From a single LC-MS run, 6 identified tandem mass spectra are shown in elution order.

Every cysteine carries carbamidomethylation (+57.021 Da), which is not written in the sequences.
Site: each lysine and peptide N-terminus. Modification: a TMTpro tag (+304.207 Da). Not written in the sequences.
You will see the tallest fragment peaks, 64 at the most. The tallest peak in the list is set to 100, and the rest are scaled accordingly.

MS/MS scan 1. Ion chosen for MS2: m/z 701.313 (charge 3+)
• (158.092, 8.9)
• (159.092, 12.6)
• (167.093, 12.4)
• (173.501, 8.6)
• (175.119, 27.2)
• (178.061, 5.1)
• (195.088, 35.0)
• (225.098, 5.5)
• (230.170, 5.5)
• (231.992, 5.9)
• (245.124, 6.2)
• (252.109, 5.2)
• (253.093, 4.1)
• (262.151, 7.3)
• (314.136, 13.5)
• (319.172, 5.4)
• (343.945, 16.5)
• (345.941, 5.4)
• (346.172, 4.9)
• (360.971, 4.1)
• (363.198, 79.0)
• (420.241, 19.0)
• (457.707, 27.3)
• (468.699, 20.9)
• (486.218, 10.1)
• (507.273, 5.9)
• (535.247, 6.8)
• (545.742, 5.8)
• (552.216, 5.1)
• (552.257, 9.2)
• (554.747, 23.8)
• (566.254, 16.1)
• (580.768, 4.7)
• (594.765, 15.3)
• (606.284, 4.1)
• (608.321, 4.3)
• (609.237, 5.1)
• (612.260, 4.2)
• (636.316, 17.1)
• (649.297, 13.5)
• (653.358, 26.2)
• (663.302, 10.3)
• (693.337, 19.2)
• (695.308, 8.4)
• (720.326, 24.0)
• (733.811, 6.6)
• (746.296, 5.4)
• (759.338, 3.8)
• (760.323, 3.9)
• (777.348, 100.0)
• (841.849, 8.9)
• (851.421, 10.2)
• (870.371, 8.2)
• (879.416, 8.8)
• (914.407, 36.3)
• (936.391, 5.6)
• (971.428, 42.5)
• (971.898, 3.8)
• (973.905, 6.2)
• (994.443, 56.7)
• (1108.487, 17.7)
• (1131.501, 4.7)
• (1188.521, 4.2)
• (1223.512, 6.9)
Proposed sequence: DSEGWDHGHGGGAGDTSR (99%)
Peak annotations: 175.12 = y1, 262.15 = y2, 363.20 = y3, 535.25 = y5, 606.28 = y6, 663.30 = y7, 720.33 = y8, 777.35 = y9, 914.41 = y10, 457.71 = y10++, 971.43 = y11, 486.22 = y11++, 1108.49 = y12, 554.75 = y12++, 1223.51 = y13, 612.26 = y13++, 733.81 = y15++, 841.85 = y17++, 420.24 = b1, 507.27 = b2, 636.32 = b3, 693.34 = b4, 879.42 = b5, 994.44 = b6, 1131.50 = b7, 566.25 = b7++, 1188.52 = b8, 594.77 = b8++, 870.37 = b15++, 158.09 = y1-NH3, 245.12 = y2-NH3, 346.17 = y3-NH3, 759.34 = y9-H2O, 760.32 = y9-NH3, 545.74 = y12-H2O++, 608.32 = a3, 851.42 = a5, 695.31 = precursor-H2O+++, 167.09 = int HG-CO, 195.09 = int HG, 225.10 = int DH-CO, 252.11 = int GHG, 253.09 = int DH, 159.09 = imm(W)

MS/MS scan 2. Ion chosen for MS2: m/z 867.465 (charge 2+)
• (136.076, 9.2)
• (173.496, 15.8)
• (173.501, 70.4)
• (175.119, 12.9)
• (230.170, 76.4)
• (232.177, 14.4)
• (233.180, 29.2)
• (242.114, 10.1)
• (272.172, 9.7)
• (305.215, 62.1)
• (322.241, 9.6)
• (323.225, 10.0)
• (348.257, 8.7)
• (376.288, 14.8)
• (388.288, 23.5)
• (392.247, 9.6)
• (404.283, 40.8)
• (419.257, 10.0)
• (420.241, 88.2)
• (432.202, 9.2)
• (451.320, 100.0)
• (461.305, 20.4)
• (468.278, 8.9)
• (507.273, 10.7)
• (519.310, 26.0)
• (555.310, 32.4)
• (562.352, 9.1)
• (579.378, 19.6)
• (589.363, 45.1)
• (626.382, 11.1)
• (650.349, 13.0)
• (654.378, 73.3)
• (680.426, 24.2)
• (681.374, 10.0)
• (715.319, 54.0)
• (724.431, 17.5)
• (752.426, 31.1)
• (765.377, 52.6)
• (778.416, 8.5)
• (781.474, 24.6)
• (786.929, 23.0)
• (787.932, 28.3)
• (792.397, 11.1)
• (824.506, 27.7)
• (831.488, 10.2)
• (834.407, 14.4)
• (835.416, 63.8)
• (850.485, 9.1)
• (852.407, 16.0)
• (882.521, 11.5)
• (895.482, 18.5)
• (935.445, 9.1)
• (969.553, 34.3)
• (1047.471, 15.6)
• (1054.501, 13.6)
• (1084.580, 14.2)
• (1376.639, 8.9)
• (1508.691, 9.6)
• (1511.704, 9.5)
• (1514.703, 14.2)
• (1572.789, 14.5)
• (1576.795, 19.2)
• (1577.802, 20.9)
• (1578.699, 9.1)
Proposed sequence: DVMDSTTTQK (99%)
Peak annotations: 451.32 = y1, 579.38 = y2, 680.43 = y3, 781.47 = y4, 882.52 = y5, 969.55 = y6, 1084.58 = y7, 420.24 = b1, 519.31 = b2, 650.35 = b3, 765.38 = b4, 852.41 = b5, 1054.50 = b7, 562.35 = y2-NH3, 935.45 = b6-H2O, 392.25 = a1, 305.22 = cleaved tag

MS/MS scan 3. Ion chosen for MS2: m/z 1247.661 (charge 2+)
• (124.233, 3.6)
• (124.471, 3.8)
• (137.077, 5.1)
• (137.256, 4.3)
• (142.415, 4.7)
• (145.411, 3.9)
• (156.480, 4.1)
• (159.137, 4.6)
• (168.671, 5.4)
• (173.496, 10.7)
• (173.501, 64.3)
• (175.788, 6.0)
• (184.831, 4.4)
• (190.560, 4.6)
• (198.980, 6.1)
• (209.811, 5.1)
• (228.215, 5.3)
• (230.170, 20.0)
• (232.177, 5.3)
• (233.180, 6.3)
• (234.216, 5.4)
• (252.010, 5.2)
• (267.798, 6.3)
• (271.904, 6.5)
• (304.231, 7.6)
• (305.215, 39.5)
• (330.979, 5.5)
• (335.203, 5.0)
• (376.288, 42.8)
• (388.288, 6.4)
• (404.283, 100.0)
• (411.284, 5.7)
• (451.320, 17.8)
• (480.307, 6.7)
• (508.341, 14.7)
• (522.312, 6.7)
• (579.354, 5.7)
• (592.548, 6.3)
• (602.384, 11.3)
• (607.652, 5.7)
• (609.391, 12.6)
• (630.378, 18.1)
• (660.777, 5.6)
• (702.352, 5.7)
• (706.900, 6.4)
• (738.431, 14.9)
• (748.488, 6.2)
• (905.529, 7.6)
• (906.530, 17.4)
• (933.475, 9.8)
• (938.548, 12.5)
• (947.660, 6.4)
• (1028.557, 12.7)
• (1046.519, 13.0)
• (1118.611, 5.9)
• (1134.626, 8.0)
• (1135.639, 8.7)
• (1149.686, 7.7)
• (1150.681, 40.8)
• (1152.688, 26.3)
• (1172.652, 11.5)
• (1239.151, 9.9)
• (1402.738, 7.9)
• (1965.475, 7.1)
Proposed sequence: VPEPNNHTEYASIETGK (99%)
Peak annotations: 451.32 = y1, 508.34 = y2, 609.39 = y3, 738.43 = y4, 938.55 = y6, 1172.65 = y8, 1402.74 = y10, 404.28 = b1, 630.38 = b3, 376.29 = a1, 602.38 = a3, 1239.15 = precursor-NH3++, 305.22 = cleaved tag

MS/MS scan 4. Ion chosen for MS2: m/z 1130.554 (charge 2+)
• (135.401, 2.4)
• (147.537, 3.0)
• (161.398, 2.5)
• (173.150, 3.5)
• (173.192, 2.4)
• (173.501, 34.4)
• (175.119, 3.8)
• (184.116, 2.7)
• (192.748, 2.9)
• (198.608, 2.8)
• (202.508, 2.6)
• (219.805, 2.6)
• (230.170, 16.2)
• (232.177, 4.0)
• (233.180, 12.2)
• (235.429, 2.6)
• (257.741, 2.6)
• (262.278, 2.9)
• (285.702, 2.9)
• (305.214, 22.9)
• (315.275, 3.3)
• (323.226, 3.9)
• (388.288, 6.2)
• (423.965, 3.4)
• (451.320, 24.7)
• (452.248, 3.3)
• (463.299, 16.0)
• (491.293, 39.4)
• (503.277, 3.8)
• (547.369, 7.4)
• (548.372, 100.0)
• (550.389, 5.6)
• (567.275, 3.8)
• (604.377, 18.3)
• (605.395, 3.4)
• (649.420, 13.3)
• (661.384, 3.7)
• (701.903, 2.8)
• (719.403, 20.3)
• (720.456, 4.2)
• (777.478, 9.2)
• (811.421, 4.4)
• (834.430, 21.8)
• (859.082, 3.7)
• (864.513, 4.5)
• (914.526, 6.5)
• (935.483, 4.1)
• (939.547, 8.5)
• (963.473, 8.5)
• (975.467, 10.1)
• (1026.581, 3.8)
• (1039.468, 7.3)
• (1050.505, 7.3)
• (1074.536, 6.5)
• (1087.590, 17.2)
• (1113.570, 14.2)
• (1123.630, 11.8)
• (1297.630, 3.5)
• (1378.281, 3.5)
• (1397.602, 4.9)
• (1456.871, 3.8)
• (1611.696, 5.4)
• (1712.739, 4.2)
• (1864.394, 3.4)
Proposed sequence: WIDDESCGESGATPK (99%)
Peak annotations: 451.32 = y1, 548.37 = y2, 649.42 = y3, 720.46 = y4, 777.48 = y5, 864.51 = y6, 1297.63 = y10, 491.29 = b1, 604.38 = b2, 719.40 = b3, 834.43 = b4, 963.47 = b5, 1050.51 = b6, 1611.70 = b12, 1712.74 = b13, 463.30 = a1, 935.48 = a5, 305.21 = cleaved tag
Likely interfering peptide: M(ox)DATANDVPSPYEVK, 2+, precursor 1131.08. Ions: 550.39 = y2, 567.28 = b2, 939.55 = y5, 1026.58 = y6, 1039.47 = b7, 1123.63 = y7

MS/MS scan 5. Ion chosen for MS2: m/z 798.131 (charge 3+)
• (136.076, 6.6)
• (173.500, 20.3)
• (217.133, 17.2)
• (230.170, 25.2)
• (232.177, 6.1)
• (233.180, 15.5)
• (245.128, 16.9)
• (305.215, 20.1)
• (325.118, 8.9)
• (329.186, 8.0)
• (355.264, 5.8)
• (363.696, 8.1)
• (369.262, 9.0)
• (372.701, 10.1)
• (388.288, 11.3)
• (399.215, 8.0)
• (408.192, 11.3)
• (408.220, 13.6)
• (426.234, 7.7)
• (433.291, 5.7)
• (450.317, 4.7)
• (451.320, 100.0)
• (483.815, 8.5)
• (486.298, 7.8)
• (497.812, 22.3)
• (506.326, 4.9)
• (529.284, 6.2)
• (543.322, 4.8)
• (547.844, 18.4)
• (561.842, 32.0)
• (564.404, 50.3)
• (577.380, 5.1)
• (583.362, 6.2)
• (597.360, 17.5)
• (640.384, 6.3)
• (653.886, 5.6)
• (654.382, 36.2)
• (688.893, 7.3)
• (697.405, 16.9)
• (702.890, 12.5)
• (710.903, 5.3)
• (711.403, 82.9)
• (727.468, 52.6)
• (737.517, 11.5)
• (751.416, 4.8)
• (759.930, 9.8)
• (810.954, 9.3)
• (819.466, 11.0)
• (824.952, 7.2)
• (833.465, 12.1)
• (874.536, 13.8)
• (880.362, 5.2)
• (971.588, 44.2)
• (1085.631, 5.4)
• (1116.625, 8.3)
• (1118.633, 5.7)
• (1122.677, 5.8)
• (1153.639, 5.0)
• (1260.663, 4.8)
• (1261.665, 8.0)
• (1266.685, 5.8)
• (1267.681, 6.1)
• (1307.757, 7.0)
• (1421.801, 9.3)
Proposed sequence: KQEQANNPFYIK (99%)
Peak annotations: 451.32 = y1, 564.40 = y2, 727.47 = y3, 874.54 = y4, 971.59 = y5, 486.30 = y5++, 1085.63 = y6, 543.32 = y6++, 737.52 = b1, 369.26 = b1++, 433.29 = b2++, 497.81 = b3++, 1122.68 = b4, 561.84 = b4++, 597.36 = b5++, 1307.76 = b6, 654.38 = b6++, 1421.80 = b7, 711.40 = b7++, 759.93 = b8++, 833.47 = b9++, 702.89 = b7-NH3++, 751.42 = b8-NH3++, 824.95 = b9-NH3++, 217.13 = int PF-CO, 245.13 = int PF, 408.19 = int PFY, 136.08 = imm(Y), 305.22 = cleaved tag

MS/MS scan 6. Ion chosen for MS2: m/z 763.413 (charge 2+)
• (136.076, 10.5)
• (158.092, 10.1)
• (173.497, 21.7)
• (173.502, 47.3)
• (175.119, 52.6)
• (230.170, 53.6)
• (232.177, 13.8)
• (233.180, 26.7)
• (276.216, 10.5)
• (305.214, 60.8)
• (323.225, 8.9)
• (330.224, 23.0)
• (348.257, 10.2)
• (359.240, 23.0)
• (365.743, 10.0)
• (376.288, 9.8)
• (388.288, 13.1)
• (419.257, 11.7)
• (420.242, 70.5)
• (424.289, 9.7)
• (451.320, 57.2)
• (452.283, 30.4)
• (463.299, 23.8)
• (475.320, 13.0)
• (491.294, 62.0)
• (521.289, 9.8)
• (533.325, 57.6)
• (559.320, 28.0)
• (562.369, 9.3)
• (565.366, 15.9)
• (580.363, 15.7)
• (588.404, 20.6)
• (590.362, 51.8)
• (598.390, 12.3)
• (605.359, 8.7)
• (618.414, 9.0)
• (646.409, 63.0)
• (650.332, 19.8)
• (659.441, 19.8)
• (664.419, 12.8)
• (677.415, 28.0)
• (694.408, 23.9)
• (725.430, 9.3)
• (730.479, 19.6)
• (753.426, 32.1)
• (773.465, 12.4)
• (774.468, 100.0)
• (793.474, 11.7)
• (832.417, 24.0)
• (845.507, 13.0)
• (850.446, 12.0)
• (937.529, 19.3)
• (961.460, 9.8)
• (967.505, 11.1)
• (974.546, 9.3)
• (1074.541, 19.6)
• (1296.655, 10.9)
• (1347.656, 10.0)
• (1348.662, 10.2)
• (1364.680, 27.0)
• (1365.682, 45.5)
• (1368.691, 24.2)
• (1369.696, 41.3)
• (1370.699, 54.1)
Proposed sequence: FLEGSEAEALR (99%)
Peak annotations: 175.12 = y1, 359.24 = y3, 559.32 = y5, 832.42 = y8, 961.46 = y9, 1074.54 = y10, 452.28 = b1, 565.37 = b2, 694.41 = b3, 967.51 = b6, 158.09 = y1-NH3, 424.29 = a1, 305.21 = cleaved tag

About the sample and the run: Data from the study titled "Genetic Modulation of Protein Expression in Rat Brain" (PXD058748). The origin of the sample is Rattus norvegicus. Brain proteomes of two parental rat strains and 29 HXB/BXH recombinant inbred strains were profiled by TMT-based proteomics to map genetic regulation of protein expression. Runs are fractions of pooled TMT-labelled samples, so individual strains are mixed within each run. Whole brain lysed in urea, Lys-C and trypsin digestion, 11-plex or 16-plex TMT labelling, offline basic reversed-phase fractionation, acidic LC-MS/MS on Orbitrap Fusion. Experimental condition: material: whole brain. The peptides come from proteins digested with trypsin. Fragmentation: HCD; instrument: Orbitrap Fusion.